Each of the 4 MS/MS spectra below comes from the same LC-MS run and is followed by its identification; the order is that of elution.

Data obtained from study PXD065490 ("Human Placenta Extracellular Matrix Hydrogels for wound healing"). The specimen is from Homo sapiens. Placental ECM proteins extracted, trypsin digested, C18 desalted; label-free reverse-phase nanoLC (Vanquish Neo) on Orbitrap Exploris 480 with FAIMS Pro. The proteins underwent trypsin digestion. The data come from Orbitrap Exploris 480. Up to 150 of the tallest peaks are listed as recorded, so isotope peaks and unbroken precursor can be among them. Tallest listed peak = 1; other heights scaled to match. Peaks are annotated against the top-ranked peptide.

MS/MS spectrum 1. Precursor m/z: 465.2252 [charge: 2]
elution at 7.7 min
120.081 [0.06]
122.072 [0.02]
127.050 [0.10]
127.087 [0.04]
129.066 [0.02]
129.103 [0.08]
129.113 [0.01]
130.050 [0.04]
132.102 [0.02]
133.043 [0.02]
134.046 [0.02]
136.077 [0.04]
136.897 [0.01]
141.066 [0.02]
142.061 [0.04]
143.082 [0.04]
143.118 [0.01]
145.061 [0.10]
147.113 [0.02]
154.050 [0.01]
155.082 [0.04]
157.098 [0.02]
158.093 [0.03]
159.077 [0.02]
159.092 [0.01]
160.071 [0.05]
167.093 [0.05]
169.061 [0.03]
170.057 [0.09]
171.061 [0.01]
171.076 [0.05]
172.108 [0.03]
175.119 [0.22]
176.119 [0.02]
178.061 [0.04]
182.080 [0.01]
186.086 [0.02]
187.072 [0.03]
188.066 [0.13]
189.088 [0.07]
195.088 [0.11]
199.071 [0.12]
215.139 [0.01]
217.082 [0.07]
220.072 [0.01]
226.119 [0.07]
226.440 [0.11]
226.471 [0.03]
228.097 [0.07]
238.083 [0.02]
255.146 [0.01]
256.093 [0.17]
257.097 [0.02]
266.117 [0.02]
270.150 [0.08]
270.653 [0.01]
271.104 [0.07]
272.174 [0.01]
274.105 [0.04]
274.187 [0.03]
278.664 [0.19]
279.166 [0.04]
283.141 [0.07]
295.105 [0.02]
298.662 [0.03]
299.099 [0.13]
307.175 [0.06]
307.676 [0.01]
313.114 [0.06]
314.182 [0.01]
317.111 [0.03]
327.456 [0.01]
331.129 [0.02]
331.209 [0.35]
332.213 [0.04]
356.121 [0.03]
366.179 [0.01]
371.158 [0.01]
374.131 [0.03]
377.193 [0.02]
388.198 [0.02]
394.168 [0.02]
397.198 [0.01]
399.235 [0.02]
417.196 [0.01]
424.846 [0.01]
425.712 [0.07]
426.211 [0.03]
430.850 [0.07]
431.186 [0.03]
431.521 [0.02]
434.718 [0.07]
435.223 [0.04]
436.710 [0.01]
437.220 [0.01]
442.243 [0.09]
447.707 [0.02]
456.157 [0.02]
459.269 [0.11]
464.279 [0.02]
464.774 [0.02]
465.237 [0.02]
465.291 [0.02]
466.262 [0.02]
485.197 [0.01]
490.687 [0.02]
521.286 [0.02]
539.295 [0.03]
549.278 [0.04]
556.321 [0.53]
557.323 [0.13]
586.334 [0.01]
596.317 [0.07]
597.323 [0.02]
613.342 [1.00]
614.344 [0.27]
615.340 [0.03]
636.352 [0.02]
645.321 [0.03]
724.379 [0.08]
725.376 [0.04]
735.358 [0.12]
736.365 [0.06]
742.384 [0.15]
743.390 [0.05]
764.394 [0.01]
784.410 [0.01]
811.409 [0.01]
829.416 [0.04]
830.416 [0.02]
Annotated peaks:
127.09 → int. GP-CO
129.10 → int. GV-CO
129.11 → imm R
155.08 → int. GP
157.10 → int. GV
158.09 → y1-NH3
159.08 → int. EG-CO
160.07 → a2
169.06 → int. EG-H2O
170.06 → b2-H2O
171.06 → b2-H2O 13C
175.12 → y1
186.09 → int. QG
187.07 → int. EG
188.07 → b2
189.09 → int. SE-CO
199.07 → int. SE-H2O
217.08 → int. SE
226.12 → int. PQ
256.09 → int. SEG-H2O
257.10 → int. SEG-H2O 13C
270.15 → y5-NH3++
270.65 → y5-NH3++ 13C
274.11 → int. SEG
274.19 → y2
278.66 → y5++
279.17 → y5++ 13C
283.14 → int. GPQ
298.66 → y6-NH3++
299.10 → b3-H2O
307.18 → y6++
307.68 → y6++ 13C
314.18 → y3-NH3
317.11 → b3
331.21 → y3
332.21 → y3 13C
356.12 → b4-H2O
371.16 → int. SEGP
374.13 → b4
442.24 → y4-NH3
459.27 → y4
539.30 → y5-NH3
556.32 → y5
557.32 → y5 13C
596.32 → y6-NH3
597.32 → y6-NH3 13C
613.34 → y6
614.34 → y6 13C
724.38 → y7-H2O
725.38 → y7-H2O 13C
742.38 → y7
743.39 → y7 13C
811.41 → y8-H2O
829.42 → y8
830.42 → y8 13C
Likeliest peptide: (+43.01)-GSEGPQGVR (90%)
Source protein: Collagen alpha-1(I) chain (COL1A1, P02452)
Location: 362-370
Measured neutral mass: 928.436 Da

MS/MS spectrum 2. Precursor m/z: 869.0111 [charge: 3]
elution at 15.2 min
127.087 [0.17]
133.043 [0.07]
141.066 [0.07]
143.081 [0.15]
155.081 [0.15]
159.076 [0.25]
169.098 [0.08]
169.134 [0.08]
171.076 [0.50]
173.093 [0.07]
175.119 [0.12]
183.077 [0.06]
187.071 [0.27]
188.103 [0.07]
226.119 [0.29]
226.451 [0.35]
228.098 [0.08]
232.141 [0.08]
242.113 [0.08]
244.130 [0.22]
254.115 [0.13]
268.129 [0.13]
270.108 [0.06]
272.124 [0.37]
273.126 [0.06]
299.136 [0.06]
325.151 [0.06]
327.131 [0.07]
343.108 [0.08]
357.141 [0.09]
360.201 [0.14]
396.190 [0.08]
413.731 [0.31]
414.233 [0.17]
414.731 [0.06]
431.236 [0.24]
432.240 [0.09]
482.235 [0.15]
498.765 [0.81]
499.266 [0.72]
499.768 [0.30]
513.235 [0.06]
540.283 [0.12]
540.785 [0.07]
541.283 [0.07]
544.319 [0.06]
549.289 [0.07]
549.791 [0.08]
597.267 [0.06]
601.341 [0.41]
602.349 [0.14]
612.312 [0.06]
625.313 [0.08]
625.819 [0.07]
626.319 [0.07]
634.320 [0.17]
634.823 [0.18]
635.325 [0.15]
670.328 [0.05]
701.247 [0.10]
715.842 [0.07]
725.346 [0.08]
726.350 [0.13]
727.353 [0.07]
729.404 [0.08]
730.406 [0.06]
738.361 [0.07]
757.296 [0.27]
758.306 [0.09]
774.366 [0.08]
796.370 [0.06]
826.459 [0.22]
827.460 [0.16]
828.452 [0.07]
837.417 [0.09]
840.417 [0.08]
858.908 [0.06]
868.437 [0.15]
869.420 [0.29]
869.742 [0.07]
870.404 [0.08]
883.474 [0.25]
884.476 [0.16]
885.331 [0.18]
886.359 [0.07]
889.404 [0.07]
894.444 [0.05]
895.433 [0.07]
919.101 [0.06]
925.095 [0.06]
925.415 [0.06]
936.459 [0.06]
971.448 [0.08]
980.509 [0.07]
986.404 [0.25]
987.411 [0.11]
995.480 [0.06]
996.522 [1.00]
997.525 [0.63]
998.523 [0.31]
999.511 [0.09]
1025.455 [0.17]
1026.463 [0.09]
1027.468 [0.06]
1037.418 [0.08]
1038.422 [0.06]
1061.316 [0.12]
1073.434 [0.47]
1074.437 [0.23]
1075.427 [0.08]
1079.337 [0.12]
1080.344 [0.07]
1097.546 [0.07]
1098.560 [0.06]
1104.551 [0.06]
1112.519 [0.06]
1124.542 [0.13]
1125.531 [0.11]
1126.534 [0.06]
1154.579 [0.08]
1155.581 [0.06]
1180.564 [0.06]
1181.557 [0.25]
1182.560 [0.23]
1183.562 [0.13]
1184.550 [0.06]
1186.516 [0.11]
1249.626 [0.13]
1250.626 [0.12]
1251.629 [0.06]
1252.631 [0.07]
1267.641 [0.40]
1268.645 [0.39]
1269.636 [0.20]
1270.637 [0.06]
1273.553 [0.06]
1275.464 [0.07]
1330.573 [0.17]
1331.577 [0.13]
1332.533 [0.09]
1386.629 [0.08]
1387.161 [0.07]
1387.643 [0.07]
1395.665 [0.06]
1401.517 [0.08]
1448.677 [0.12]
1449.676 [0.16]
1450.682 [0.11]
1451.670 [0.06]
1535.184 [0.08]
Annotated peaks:
133.04 → imm C(cam)
173.09 → a2
175.12 → y1
183.08 → b2-H2O
232.14 → y2
299.14 → y5++
343.11 → b3-H2O
482.24 → y4
597.27 → y5
701.25 → b13-H2O++
757.30 → y6
758.31 → y6 13C
986.40 → y8
987.41 → y8 13C
1073.43 → y9
1074.44 → y9 13C
1079.34 → b9
1080.34 → b9 13C
1186.52 → y10
1273.55 → y11
1275.46 → b11
1330.57 → y12
1331.58 → y12 13C
Likeliest peptide: EAC(+57.02)SSC(+57.02)HC(+57.02)SPVGSLSTQC(+57.02)DSYGR (99%)
Source protein: Laminin subunit gamma-1 (LAMC1, P11047)
Location: 393-415
Measured neutral mass: 2604.011 Da

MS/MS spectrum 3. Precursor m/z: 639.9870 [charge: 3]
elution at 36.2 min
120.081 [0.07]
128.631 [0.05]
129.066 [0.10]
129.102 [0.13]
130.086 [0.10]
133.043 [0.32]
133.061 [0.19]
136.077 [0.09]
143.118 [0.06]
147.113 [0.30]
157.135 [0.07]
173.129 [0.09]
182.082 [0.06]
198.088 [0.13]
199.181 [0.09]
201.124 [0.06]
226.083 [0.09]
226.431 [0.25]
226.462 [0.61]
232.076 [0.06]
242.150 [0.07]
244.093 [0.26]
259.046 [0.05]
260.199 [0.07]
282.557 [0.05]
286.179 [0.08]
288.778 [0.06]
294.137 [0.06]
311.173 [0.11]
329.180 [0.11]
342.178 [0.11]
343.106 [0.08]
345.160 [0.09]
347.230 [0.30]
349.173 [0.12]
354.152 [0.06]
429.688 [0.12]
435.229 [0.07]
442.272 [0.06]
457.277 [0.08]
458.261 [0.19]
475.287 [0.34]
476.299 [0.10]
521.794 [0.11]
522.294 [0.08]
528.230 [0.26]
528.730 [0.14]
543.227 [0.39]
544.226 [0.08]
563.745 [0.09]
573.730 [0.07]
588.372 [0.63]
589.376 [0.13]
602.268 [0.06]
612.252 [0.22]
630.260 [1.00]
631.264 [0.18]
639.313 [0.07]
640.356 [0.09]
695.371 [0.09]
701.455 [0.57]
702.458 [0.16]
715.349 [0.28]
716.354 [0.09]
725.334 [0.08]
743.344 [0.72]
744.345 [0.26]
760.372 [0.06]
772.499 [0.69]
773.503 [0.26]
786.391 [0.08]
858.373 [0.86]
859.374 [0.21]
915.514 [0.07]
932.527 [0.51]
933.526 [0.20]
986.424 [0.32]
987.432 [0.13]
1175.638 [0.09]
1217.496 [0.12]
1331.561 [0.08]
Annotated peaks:
129.10 → y1-H2O
130.09 → y1-NH3
133.04 → imm C(cam)
147.11 → y1
173.13 → int. SI-CO
201.12 → int. SI
232.08 → int. C(+57.02)A
242.15 → int. IQ
244.09 → int. DQ
260.20 → y2
286.18 → y5-NH3++
311.17 → int. IQS-H2O
329.18 → int. IQS
345.16 → int. C(+57.02)AL
347.23 → y3
354.15 → b3-NH3
429.69 → b8++
457.28 → y4-H2O
458.26 → y4-NH3
475.29 → y4
521.79 → y9-H2O++
522.29 → y9-H2O++ 13C
543.23 → b5
544.23 → b5 13C
573.73 → b10++
588.37 → y5
589.38 → y5 13C
602.27 → a6
612.25 → b6-H2O
630.26 → b6
631.26 → b6 13C
701.46 → y6
702.46 → y6 13C
715.35 → a7
716.35 → a7 13C
725.33 → b7-H2O
743.34 → b7
744.35 → b7 13C
772.50 → y7
773.50 → y7 13C
858.37 → b8
859.37 → b8 13C
932.53 → y8
933.53 → y8 13C
986.42 → b9
987.43 → b9 13C
1217.50 → b11
Likeliest peptide: (+43.01)-GNRGDSIDQC(+57.02)ALIQSIK (85%)
Source protein: Collagen alpha-3(VI) chain (COL6A3, P12111)
Location: 2368-2384
Measured neutral mass: 1916.939 Da

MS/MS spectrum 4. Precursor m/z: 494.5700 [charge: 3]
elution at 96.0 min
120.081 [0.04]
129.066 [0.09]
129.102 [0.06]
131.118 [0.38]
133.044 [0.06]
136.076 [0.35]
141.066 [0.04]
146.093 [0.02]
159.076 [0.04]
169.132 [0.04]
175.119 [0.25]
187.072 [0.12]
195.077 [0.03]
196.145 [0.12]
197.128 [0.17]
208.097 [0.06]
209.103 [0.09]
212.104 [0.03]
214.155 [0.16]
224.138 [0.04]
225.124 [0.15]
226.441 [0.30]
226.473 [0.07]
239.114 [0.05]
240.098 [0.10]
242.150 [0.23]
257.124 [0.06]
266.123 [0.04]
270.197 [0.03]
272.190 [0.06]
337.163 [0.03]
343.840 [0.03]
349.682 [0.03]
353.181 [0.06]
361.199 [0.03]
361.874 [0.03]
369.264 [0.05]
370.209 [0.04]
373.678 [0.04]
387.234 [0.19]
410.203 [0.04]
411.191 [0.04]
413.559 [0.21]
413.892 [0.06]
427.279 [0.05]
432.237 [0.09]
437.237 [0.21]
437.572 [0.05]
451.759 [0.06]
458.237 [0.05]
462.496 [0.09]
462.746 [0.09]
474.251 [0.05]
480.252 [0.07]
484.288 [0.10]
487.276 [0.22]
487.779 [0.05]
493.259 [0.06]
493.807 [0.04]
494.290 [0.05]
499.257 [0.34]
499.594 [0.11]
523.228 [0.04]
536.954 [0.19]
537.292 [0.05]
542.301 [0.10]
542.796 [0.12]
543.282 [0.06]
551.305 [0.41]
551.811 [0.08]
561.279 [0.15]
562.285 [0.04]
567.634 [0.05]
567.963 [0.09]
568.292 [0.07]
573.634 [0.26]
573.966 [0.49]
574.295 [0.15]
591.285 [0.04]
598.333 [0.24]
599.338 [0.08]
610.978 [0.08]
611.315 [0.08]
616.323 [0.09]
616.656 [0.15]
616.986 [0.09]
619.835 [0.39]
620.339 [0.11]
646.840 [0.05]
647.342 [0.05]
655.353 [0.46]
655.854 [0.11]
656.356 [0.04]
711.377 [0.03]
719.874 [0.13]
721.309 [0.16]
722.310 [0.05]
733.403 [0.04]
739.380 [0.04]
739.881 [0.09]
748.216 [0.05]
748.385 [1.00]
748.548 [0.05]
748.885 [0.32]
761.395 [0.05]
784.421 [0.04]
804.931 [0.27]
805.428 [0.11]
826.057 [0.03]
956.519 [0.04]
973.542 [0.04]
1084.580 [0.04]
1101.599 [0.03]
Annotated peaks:
133.04 → imm C(cam)
136.08 → imm Y
175.12 → y1
361.20 → y2
369.26 → b3
432.24 → y3
484.29 → b4
561.28 → y4
562.29 → y4 13C
598.33 → b5
599.34 → b5 13C
721.31 → y5
722.31 → y5 13C
733.40 → a6
761.40 → b6
Likeliest peptide: RLVDNYC(+57.02)EAWR (90%)
Source protein: Collagen alpha-1(XV) chain (COL15A1, P39059)
Location: 1333-1343
Measured neutral mass: 1480.688 Da